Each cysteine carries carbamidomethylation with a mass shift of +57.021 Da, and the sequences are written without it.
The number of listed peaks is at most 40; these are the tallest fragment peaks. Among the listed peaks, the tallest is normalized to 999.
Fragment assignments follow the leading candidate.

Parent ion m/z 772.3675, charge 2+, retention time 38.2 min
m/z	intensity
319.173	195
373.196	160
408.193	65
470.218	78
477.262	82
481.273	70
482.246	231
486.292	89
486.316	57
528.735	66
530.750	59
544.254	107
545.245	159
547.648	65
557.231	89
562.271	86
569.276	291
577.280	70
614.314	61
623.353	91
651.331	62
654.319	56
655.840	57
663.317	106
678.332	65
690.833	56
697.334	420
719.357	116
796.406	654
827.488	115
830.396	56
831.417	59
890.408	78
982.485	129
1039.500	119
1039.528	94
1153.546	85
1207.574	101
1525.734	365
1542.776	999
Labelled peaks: 319.17 y3 +GSR; 482.25 y4 +Y; 569.28 y5 +S; 697.33 y6 +Q; 796.41 y7 +V; 982.49 y8 +W; 1039.50 y9 +G; 1153.55 y10 +N; 577.28 y10^2; 663.32 y12^2 +TA; 562.27 b6; 654.32 y12-18^2; 373.20 b4-18; 544.25 b6-18; 545.25 b6-17; 830.40 b8-17; 1207.57 b11-18
Best candidate: AFTANGWVQSYGSR
How sure: confident
Competing matches: none in contention
Calculated mass: 1542.7215 Da
Error: -0.7 ppm
Intensity explained: 51%
Cleavages seen: 9 of 13
Observed mass: 1542.720 Da

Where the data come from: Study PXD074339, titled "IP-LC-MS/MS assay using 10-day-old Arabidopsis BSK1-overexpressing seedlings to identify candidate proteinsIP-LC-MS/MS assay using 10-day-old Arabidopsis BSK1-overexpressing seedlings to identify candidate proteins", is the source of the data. Species of origin: Arabidopsis thaliana. Experimental condition: material: seedlings; time: 10 days; extract: anti-GFP immunoprecipitation. Proteins were proteolysed with trypsin. The instrument in this experiment was timsTOF Pro; ions were fragmented by CID.